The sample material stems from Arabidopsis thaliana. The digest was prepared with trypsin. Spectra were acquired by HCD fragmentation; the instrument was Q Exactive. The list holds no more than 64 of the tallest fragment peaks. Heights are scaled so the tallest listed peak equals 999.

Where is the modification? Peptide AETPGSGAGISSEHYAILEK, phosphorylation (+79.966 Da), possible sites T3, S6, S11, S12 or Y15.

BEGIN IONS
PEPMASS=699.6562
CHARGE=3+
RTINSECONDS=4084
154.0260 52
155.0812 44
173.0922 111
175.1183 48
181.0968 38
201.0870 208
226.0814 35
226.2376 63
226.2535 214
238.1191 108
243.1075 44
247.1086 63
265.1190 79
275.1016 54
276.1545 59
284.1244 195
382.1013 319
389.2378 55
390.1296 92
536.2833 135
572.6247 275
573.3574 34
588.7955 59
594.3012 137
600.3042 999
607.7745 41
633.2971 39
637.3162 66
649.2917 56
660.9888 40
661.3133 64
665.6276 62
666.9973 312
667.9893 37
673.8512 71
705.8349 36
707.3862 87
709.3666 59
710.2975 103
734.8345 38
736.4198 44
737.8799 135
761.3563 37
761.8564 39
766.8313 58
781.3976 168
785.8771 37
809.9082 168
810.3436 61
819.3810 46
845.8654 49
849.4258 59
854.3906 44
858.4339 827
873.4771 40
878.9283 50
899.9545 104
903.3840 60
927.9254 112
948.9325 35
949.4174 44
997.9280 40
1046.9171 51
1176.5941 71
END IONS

ion(s): b3 at 382.1013, y15++ at 781.3976 and y17++ at 858.4339 | fits: T3 | does not fit: S6. When tested against b3 at 382.1013, y15++ at 781.3976 and y17++ at 858.4339, the placement at T3 holds and the placement at S11 does not. T3, not S12, is consistent with b3 at 382.1013, y15++ at 781.3976 and y17++ at 858.4339. site: T3 | peptide: AET[Phospho]PGSGAGISSEHYAILEK.

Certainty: firm, 99%
Peak annotations: 155.0812 PG internal; 173.0922 a2; 201.0870 b2; 276.1545 y2; 284.1244 b3-H3PO4; 382.1013 b3; 389.2378 y3; 536.2833 y9-H2O++; 572.6247 y17+++; 573.3574 y5; 588.7955 y10++; 666.9973 prec-H3PO4+++; 673.8512 y12++; 709.3666 y13++; 710.2975 b9-H3PO4; 736.4198 y6; 737.8799 y14++; 781.3976 y15++; 809.9082 y16++; 845.8654 b17-H2O++; 849.4258 y17-H2O++; 858.4339 y17++; 873.4771 y7; 899.9545 y18-H3PO4++; 948.9325 y18++; 1176.5941 y10